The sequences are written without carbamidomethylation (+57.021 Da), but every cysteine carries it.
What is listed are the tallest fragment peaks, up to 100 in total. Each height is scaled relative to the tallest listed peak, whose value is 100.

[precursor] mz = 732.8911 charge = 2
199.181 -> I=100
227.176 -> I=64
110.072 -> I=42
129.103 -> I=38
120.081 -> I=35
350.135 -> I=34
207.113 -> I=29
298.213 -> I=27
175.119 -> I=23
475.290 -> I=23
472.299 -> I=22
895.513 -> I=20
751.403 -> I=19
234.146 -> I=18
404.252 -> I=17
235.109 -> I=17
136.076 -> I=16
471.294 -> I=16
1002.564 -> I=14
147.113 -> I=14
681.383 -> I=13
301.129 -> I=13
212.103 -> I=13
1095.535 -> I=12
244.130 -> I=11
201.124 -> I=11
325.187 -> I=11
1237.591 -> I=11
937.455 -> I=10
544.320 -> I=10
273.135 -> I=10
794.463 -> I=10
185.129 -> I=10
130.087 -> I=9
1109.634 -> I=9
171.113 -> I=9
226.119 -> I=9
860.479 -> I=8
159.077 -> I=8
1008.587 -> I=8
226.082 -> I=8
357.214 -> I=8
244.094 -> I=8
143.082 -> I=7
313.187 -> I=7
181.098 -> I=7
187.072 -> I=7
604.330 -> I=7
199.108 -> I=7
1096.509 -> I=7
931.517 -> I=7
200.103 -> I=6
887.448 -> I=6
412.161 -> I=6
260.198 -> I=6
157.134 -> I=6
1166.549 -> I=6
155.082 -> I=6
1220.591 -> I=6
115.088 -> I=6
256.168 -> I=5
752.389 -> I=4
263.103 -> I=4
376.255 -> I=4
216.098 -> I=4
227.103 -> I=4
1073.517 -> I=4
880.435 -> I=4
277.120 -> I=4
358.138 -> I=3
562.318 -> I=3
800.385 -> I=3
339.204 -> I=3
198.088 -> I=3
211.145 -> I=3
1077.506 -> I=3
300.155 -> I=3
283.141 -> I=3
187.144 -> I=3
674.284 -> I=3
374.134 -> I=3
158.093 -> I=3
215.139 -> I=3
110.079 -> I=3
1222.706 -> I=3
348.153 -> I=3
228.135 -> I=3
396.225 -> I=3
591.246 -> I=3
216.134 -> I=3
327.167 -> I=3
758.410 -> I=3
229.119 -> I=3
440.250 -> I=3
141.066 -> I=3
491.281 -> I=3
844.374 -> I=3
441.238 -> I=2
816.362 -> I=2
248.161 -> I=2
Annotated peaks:
* 120.081 = imm. F
* 129.103 = y1-H2O
* 130.087 = y1-NH3
* 147.113 = y1
* 207.113 = a2
* 235.109 = b2
* 248.161 = y2
* 350.135 = b3
* 376.255 = y3
* 491.281 = y4
* 562.318 = y5
* 860.479 = y8
* 931.517 = y9
* 1002.564 = y10
Candidate: SFDIAAANLADKTK
Probability correct: 99%
Error: +3.8 ppm; Intensity explained: 21%; Bond coverage: 10 of 13; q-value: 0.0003; Protein: Uncharacterized protein (NCU06446, Q7RYX1); Taxon: Neurospora crassa; Precursor neutral mass: 1463.768 Da

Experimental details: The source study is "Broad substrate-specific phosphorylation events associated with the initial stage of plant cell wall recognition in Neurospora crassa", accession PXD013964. The sample under study is from Neurospora crassa. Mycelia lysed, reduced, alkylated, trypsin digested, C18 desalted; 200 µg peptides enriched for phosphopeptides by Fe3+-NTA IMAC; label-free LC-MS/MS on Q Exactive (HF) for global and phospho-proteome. Sample details: strain: FGSC 2489; genotype: wild type; medium: Vogel's salts, pre-grown on 2% sucrose; treatment: D-xylose; dose: 2 mM; time: 2 minute. Digestion enzyme: trypsin.